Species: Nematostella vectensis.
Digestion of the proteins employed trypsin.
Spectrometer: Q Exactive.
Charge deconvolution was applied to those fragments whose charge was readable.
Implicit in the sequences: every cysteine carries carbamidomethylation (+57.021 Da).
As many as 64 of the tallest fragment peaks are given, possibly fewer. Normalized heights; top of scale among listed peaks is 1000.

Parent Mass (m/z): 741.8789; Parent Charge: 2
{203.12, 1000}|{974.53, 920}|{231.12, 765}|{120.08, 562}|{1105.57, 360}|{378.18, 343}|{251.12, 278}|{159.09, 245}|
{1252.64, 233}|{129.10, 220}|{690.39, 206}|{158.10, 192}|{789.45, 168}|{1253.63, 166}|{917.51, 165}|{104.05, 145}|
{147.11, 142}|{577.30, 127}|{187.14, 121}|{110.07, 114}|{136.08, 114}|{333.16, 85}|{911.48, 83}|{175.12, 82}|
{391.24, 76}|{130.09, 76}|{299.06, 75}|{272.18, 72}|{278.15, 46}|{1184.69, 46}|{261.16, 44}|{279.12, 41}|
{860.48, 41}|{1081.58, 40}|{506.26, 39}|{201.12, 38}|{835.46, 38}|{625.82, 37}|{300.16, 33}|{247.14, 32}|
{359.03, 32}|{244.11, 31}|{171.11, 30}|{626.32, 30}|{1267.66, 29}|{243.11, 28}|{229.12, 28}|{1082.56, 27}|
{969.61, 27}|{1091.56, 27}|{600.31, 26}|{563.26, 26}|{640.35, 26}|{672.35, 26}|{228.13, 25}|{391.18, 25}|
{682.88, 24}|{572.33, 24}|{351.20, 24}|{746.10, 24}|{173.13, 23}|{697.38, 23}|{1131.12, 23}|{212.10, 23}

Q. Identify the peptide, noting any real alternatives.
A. MVFMGGAVLADIMK
Estimated confidence: 99%
Lower-ranked matches: none close

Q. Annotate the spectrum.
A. 147.11 (y1); 278.15 (y2); 391.24 (y3); 506.26 (y4); 577.30 (y5); 690.39 (y6); 789.45 (y7); 917.51 (y9); 974.53 (y10); 1105.57 (y11); 1252.64 (y12); 231.12 (b2); 378.18 (b3); 129.10 (y1-H2O); 130.09 (y1-NH3); 203.12 (a2); 171.11 (int(AV)); 201.12 (int(DI-CO)); 228.13 (int(GAV)); 229.12 (int(DI)); 247.14 (int(VF)); 251.12 (int(FM-CO)); 279.12 (int(FM)); 300.16 (int(LAD)); 104.05 (immonium M); 120.08 (immonium F)